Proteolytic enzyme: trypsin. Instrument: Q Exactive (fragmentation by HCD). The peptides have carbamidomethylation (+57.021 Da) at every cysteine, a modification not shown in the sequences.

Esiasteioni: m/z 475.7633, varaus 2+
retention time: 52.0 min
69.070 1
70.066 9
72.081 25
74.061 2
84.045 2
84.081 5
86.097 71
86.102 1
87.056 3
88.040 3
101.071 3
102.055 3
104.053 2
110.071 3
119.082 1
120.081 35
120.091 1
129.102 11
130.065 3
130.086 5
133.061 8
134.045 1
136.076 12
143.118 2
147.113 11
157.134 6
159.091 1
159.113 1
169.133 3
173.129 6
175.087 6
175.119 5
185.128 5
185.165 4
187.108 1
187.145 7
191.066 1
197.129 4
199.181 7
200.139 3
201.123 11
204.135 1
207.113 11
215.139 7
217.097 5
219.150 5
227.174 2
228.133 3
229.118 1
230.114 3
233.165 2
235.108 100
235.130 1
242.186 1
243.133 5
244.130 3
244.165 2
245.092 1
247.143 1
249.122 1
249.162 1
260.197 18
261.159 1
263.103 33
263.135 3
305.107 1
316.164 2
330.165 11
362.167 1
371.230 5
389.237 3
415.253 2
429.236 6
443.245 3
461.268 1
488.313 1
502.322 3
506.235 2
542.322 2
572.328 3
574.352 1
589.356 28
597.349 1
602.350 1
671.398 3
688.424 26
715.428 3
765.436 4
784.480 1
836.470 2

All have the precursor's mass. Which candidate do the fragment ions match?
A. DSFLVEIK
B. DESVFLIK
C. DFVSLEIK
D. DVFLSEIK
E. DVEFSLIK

C, i.e. DFVSLEIK. Matched b and y ion counts: 4 for A, 2 for B, 8 for C, 5 for D and 2 for E.

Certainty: 99%
Annotated peaks: 147.113 -> y1; 260.197 -> y2; 389.237 -> y3; 502.322 -> y4; 589.356 -> y5; 688.424 -> y6; 263.103 -> b2; 362.167 -> b3; 129.102 -> y1-H2O; 130.086 -> y1-NH3; 242.186 -> y2-H2O; 371.230 -> y3-H2O; 572.328 -> y5-NH3; 671.398 -> y6-NH3; 245.092 -> b2-H2O; 88.040 -> a1; 235.108 -> a2; 159.113 -> internal-VS-CO; 173.129 -> internal-SL-CO; 187.108 -> internal-VS; 201.123 -> internal-SL; 215.139 -> internal-LE-CO; 219.150 -> internal-FV-CO; 243.133 -> internal-LE; 247.143 -> internal-FV; 330.165 -> internal-SLE; 429.236 -> internal-VSLE; 72.081 -> Imm-V; 84.045 -> Imm-E-H2O; 84.081 -> Imm-K-NH3; 86.097 -> Imm-L/I; 102.055 -> Imm-E; 120.081 -> Imm-F